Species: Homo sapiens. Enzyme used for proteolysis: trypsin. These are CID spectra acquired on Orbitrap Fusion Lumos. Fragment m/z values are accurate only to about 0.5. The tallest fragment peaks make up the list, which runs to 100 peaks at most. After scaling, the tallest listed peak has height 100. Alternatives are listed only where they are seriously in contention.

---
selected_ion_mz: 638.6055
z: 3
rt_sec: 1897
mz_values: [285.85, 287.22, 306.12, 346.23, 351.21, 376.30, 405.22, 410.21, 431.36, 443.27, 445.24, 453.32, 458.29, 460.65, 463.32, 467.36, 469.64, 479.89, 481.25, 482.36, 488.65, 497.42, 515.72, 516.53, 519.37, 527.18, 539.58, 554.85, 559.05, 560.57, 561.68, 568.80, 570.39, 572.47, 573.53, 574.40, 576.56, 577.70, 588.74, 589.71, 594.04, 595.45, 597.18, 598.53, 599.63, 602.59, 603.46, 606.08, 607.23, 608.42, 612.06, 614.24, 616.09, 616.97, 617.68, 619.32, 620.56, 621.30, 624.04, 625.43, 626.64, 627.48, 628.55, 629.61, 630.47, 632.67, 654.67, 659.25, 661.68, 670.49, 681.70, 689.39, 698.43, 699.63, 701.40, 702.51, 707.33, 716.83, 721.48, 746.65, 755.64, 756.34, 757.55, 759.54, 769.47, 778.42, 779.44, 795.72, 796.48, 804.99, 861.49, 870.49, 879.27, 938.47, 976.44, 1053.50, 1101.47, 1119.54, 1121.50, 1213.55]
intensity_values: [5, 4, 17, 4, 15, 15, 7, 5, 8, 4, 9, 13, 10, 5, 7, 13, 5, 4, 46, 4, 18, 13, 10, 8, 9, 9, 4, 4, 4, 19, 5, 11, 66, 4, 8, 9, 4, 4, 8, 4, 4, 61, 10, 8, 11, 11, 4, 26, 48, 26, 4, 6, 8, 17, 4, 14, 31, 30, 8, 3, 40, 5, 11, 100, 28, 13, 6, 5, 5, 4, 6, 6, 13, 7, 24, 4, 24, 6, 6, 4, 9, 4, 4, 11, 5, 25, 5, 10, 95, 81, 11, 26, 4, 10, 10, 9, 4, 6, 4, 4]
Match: [TMT6plex]-SQAGGAC[Carbamidomethyl]DC[Carbamidomethyl]GDSNVMR
Match confidence: 0.99
Modifications: a TMT 6/10/11-plex tag on the N-terminus, carbamidomethylation on C7 and carbamidomethylation on C9
Formula: C69[13C]4H121N24[15N]O29S3
Theoretical neutral mass: 1912.8029 Da
Precursor mass error: -4.3 ppm
Intensity explained: 30%
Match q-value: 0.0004
Protein match: E3 ubiquitin-protein ligase UBR3 (UBR3, Q6ZT12)
Protein's organism: Homo sapiens
Measured neutral mass: 1912.795 Da
Order taken from the database: S1-Q2, A3-G4, G5-A6
Fragment matches:
306.12	y2
405.22	y3
445.24	b2
488.65	b8²⁺
519.37	y4
527.18	y9²⁺
568.80	b9²⁺
573.53	b4
597.18	b10²⁺
606.08	y5
607.23	y10²⁺
632.67	parent-H2O³⁺
698.43	b12²⁺
701.40	b6
702.51	b6 isotope
721.48	y6
755.64	b13²⁺
778.42	y7
779.44	y7 isotope
804.99	b14²⁺
861.49	b7
870.49	b15²⁺
938.47	y8
976.44	b8
1053.50	y9
1213.55	y10